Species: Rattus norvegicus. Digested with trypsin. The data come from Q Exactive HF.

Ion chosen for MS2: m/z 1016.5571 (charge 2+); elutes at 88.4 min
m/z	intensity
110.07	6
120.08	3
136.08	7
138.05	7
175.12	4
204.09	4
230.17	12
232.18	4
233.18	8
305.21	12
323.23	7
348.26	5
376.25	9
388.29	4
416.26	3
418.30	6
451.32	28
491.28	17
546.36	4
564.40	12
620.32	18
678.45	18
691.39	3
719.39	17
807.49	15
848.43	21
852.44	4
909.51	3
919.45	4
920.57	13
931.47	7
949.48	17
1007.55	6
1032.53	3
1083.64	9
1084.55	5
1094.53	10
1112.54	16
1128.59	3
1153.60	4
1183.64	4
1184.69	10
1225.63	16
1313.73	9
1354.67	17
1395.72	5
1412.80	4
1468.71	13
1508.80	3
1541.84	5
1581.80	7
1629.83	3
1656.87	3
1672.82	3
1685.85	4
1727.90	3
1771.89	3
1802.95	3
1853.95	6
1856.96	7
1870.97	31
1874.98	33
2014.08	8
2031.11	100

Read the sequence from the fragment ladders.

Precursor: m/z 1016.5571; charge: 2+; neutral mass: 2031.100 Da.

y series, read from the C-terminus, starting from water plus a proton (19.018):
y1 451.32: +432.30 = K(+304.21)
y2 564.40: +113.08 = L/I
y3 678.45: +114.05 = N
y4 807.49: +129.04 = E
y5 920.57: +113.08 = L/I
y6 1083.64: +163.07 = Y
y7 1184.69: +101.05 = T
y8 1313.73: +129.04 = E
y9 1412.80: +99.07 = V
y10 1541.84: +129.04 = E
y11 1656.87: +115.03 = D
From the end of the y ladder to the whole peptide (MH+): 375.24 = A with the terminal +304.21

From the N-terminus, the b series, with one proton (1.007) as its origin:
b1 376.25: +375.24 = A with the terminal +304.21
b2 491.28: +115.03 = D
b3 620.32: +129.04 = E
b4 719.39: +99.07 = V
b5 848.43: +129.04 = E
b6 949.48: +101.05 = T
b7 1112.54: +163.06 = Y
b8 1225.63: +113.09 = L/I
b9 1354.67: +129.04 = E
b10 1468.71: +114.04 = N
b11 1581.80: +113.09 = L/I
Beyond the last b ion, up to the whole peptide (MH+, less water): 432.30 = K(+304.21)

The assignment is [TMTpro]-ADEVETYLENLK[TMTpro], and calculation gives its mass as 2031.102 Da. The ladders do not distinguish L from I.

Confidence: high, 99%
Marked peaks:
451.32	y1
564.40	y2
678.45	y3
807.49	y4
920.57	y5
1083.64	y6
1184.69	y7
1313.73	y8
1412.80	y9
1541.84	y10
1656.87	y11
376.25	b1
491.28	b2
620.32	b3
719.39	b4
848.43	b5
949.48	b6
1112.54	b7
1225.63	b8
1354.67	b9
1468.71	b10
1581.80	b11
931.47	b6-H2O
1094.53	b7-H2O
348.26	a1
691.39	a4
1084.55	a7
1007.55	prec-H2O 2+
136.08	immonium Y
305.21	tag ion